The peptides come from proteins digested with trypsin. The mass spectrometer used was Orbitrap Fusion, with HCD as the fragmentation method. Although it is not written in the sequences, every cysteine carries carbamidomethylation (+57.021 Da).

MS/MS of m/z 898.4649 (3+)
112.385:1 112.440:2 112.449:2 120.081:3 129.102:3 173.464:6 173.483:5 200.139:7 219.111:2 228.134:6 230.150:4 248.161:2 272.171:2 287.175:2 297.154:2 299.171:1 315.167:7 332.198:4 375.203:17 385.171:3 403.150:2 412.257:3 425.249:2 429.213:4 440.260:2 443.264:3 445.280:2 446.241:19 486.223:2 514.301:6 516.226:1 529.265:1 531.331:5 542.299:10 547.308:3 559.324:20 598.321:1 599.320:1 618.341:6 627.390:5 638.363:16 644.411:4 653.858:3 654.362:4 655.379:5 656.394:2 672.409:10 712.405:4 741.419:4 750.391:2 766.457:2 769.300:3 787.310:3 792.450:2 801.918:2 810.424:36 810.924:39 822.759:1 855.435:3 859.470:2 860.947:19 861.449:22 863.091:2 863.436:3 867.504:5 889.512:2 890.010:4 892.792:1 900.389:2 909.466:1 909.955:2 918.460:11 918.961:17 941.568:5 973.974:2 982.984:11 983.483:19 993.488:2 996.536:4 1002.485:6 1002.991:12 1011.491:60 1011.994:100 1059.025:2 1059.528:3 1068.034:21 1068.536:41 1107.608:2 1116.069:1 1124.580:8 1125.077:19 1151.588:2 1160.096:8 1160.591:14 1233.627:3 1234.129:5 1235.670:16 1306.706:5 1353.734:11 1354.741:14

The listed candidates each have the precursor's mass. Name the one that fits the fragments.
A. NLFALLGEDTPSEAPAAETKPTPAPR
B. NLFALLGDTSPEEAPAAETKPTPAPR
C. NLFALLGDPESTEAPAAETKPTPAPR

A, namely NLFALLGEDTPSEAPAAETKPTPAPR. Per candidate, the matched b and y ions number 23 for A, 21 for B and 21 for C.

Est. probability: 0.99
Fragment assignments:
  272.17 y2
  440.26 y4
  638.36 y6
  766.46 y7
  867.50 y8
  1235.67 y12
  618.34 y12++
  1306.71 y13
  653.86 y13++
  810.42 y16++
  860.95 y17++
  918.46 y18++
  982.98 y19++
  1011.49 y20++
  1068.03 y21++
  1124.58 y22++
  1160.10 y23++
  1233.63 y24++
  822.76 y24+++
  228.13 b2
  375.20 b3
  446.24 b4
  559.32 b5
  672.41 b6
  425.25 y8-H2O++
  909.96 y18-NH3++
  973.97 y19-H2O++
  1002.49 y20-H2O++
  1059.03 y21-H2O++
  1059.53 y21-NH3++
  1116.07 y22-NH3++
  1151.59 y23-NH3++
  429.21 b4-NH3
  542.30 b5-NH3
  655.38 b6-NH3
  712.41 b7-NH3
  1068.54 b21-NH3++
  200.14 a2
  531.33 a5
  644.41 a6
  892.79 precursor-NH3+++
  219.11 internal FA
  230.15 internal TK
  332.20 internal LFA
  385.17 internal PSEA
  445.28 internal LFAL
  598.32 internal PAAETK
  120.08 imm(F)
  810.92 y16++ M+1
  861.45 y17++ M+1
  918.96 y18++ M+1
  983.48 y19++ M+1
  1002.99 y20-H2O++ M+1
  1011.99 y20++ M+1
  1125.08 y22++ M+1
  1160.59 y23++ M+1
  1234.13 y24++ M+1
Probable second peptide in the scan: AAATKPEWPLAIALDTK, charge 2, m/z 898.50; its peaks: y2 248.16, b4 315.17, b5 443.26, y5 547.31, b8 855.44, y9 941.57, y12 1353.73